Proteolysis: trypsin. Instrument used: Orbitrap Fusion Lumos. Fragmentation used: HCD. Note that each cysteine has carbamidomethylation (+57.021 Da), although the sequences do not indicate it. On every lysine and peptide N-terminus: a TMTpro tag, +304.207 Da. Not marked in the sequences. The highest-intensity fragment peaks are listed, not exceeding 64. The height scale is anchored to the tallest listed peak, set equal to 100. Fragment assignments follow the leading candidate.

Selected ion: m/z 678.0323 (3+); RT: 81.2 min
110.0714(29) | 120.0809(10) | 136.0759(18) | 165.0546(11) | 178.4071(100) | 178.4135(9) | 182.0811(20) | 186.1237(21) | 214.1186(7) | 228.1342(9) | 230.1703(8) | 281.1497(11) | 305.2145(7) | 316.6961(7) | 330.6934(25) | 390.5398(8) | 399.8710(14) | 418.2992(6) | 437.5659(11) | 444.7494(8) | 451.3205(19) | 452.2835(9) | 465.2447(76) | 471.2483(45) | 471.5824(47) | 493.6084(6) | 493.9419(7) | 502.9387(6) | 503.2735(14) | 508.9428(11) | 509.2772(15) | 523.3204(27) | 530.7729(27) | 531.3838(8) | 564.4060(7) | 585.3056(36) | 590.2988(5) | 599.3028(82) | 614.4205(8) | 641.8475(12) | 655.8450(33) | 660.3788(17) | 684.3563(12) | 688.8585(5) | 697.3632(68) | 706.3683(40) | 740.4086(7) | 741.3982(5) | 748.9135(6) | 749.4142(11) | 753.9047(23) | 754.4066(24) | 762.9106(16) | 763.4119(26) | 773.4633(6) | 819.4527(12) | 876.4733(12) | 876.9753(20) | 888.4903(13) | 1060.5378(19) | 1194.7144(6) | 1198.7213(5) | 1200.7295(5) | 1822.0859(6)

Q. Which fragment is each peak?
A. 182.0811 is y1 +Y; 281.1497 is y2 +V; 452.2835 is b1 +F; 523.3204 is b2 +A; 660.3788 is b3 +H; 330.6934 is b3²⁺; 773.4633 is b4 +I; 888.4903 is b5 +D; 444.7494 is b5²⁺; 1060.5378 is b7 +GD; 530.7729 is b7²⁺; 599.3028 is b8²⁺ +H; 655.8450 is b9²⁺ +L; 706.3683 is b10²⁺ +T; 762.9106 is b11²⁺ +L; 819.4527 is b12²⁺ +L; 876.4733 is b13²⁺ +N; 590.2988 is b8-H2O²⁺; 697.3632 is b10-H2O²⁺; 753.9047 is b11-H2O²⁺; 186.1237 is internal NV-CO; 214.1186 is internal NV; 228.1342 is internal LN; 110.0714 is immonium H; 120.0809 is immonium F; 136.0759 is immonium Y; 305.2145 is intact tag; 754.4066 is b11-H2O²⁺ M+1; 763.4119 is b11²⁺ M+1; 876.9753 is b13²⁺ M+1

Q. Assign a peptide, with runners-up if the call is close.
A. FAHIDGDHLTLLNVY (confidence 0.99)

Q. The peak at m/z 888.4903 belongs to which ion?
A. Identity of m/z 888.4903: b5 - the first 5 residues (FAHID), charge 1+.

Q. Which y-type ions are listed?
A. y1 and y2.

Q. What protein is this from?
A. ATP-dependent RNA helicase DHX15 (DHX15, O43143), residues 617 to 631.